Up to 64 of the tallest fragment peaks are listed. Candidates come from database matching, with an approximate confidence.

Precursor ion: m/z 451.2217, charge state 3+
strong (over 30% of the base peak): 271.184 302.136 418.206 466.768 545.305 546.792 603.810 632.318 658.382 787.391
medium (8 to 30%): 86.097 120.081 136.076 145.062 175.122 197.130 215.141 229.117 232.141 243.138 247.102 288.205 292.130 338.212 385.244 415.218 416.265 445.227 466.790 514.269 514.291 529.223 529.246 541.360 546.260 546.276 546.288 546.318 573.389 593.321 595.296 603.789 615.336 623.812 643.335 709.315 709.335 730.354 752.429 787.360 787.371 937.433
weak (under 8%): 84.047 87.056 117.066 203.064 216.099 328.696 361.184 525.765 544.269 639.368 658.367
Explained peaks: 175.122 y1 | 232.141 y2 | 361.184 y3 | 418.206 y4 | 546.260 y5 | 709.335 y6 | 937.433 y8 | 525.765 y9²⁺ | 203.064 b2 | 302.136 b3 | 415.218 b4 | 514.291 b5 | 643.335 b6 | 529.246 y5-NH3 | 623.812 y11-H2O²⁺ | 615.336 a6 | 86.097 immonium L/I | 136.076 immonium Y
Hits:
1. SDVLVEYQGEGR, probability 0.99
Error: +1.3 ppm
Intensity explained: 35%
Backbone bonds with an ion: 10 of 11
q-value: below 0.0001
From protein: N-acetylglucosamine-6-sulfatase (GNS, P15586)
Protein positions: 410-421
Taxon: Homo sapiens
Measured neutral mass: 1350.643 Da
Residues the ladder does not order: S1-D2

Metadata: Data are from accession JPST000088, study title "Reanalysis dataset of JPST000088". Sample species: Homo sapiens. Raw data were re-searched with three search engines and a combined score under target-decoy FDR control. Runs are repeated analyses of the same fibroblast line, with no experimental groups. Cleaved with trypsin. Acquisition instrument: TripleTOF 5600.